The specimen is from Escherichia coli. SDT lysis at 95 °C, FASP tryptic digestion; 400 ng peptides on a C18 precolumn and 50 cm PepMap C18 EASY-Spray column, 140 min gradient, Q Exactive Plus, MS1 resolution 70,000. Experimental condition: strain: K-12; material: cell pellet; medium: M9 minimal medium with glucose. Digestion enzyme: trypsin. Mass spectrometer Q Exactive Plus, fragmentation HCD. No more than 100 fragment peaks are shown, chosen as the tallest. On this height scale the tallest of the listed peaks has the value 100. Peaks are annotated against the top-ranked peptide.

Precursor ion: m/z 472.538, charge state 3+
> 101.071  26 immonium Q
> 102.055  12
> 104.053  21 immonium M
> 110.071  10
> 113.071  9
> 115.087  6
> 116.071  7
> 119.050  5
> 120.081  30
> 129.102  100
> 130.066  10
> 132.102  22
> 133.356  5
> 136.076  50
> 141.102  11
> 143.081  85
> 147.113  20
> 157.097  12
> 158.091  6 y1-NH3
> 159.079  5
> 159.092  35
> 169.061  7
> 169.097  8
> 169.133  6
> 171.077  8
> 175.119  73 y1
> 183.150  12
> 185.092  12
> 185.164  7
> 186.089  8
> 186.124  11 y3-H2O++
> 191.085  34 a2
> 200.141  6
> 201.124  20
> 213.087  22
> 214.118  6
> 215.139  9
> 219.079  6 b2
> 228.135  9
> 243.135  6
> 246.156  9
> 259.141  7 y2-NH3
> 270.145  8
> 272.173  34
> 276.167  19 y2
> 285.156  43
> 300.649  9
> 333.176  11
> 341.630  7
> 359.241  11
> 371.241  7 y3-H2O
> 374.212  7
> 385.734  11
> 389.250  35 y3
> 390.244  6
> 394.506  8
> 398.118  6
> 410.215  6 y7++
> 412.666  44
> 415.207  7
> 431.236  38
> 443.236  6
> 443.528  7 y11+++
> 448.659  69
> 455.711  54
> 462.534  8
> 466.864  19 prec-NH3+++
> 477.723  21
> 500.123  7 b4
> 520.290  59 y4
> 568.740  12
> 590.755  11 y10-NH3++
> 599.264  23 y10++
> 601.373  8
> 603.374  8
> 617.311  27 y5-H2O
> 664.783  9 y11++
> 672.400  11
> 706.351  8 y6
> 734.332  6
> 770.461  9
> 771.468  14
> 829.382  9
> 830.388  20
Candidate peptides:
* SMQDPIADMLTR plus a potassium ion in place of a proton (+37.956 Da), site not determined 90%
From protein: Small ribosomal subunit protein uS8 (rpsH, P0A7W9)
Location: 2-13
Protein's organism: Escherichia coli